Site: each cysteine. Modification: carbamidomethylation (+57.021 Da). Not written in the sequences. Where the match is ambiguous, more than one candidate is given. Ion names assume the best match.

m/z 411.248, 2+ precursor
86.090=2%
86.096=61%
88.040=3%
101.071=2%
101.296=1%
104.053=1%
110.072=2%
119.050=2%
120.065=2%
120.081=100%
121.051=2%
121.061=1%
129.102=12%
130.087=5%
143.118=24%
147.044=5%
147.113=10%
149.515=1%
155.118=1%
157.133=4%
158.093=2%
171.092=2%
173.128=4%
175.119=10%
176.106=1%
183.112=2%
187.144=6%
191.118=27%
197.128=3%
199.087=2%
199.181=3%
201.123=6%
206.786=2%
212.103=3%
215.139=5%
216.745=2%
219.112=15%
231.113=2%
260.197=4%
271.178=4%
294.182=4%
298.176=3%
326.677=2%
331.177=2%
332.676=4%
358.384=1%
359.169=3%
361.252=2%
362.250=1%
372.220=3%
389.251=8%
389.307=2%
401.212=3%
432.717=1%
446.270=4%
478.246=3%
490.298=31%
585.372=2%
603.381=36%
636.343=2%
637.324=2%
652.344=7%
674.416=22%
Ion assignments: 86.096 -> immonium L/I, 120.081 -> immonium F, 158.093 -> y1-NH3, 175.119 -> y1, 187.144 -> int. IT-CO, 191.118 -> a2, 197.128 -> int. IT-H2O, 215.139 -> int. IT, 219.112 -> b2, 271.178 -> y2-NH3, 372.220 -> y3-NH3, 389.251 -> y3, 490.298 -> y4, 585.372 -> y5-H2O, 603.381 -> y5, 674.416 -> y6
Peptide: FAITTLR
Confidence: 99%
PTMs: none
Formula: C38H64N10O10
Backbone bonds with an ion: 5 of 6
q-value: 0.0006
Source protein: ATP phosphoribosyltransferase regulatory subunit (hisZ, Q1LLK0)
Protein positions: 339-345
Precursor neutral mass: 820.481 Da
Stretches of unproven order: T5-L6

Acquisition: Sample: Cupriavidus metallidurans CH34. Recorded for this sample: medium: Tris-buffered mineral salt medium with sodium gluconate. Peptides were generated by digestion with trypsin. Spectra from Orbitrap Exploris 480, fragmentation method HCD.